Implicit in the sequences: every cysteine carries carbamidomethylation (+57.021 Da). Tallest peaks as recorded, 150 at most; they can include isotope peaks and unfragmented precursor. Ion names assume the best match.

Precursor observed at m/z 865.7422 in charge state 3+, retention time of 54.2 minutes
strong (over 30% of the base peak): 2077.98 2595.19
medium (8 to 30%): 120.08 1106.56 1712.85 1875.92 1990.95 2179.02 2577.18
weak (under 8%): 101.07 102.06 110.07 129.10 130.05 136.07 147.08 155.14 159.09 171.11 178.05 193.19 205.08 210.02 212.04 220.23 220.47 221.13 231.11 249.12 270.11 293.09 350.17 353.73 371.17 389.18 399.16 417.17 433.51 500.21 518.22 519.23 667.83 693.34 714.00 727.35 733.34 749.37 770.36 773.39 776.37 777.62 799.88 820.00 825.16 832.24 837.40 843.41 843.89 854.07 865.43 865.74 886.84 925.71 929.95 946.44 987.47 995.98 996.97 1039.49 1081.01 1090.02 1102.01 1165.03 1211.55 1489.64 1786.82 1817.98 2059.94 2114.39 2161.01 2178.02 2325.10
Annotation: 147.08 -> y(1) +Q, 1106.56 -> y(9), 749.37 -> y(12)++ +YLD, 1712.85 -> y(14) +SK, 1875.92 -> y(15) +Y, 1990.95 -> y(16) +D, 995.98 -> y(16)++, 2077.98 -> y(17) +S, 1039.49 -> y(17)++, 2179.02 -> y(18) +T, 1090.02 -> y(18)++, 270.11 -> b(3) +[Gln->pyro-Glu]-QGT, 417.17 -> b(4) +F, 518.22 -> b(5) +T, 1489.64 -> b(13), 1102.01 -> b(19)++, 130.05 -> y(1)-NH3, 929.95 -> y(15)-NH3++, 987.47 -> y(16)-NH3++, 2161.01 -> y(18)-H2O, 1081.01 -> y(18)-H2O++, 399.16 -> b(4)-H2O, 500.21 -> b(5)-H2O, 389.18 -> a(4), 865.74 -> parent+++, 2595.19 -> parent, 221.13 -> int. TF-CO, 231.11 -> int. TF-H2O, 249.12 -> int. TF, 350.17 -> int. TFT, 101.07 -> imm(Q), 120.08 -> imm(F), 136.07 -> imm(Y), 519.23 -> b(5) M+1
Sequences that fit: {"[Gln->pyro-Glu]-QGTFTSDYSKYLDSRRAQDFVQ": "high"}
Modifications: cyclisation to pyroglutamate on the N-terminus
Molecular formula: C114H167N31O39
Calculated mass: 2594.2037 Da
Precursor error: +0.4 ppm
Intensity explained: 76%
Bond coverage: 10 of 21
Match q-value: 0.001

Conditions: The study covers Homo sapiens and Mus musculus. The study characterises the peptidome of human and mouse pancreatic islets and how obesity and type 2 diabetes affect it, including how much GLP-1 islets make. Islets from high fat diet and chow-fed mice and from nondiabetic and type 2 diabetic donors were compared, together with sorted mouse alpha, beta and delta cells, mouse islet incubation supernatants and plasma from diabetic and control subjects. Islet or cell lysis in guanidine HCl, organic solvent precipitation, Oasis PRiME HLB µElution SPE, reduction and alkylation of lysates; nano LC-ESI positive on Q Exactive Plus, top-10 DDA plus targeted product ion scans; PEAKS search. The experiment did not involve protease digestion of the sample.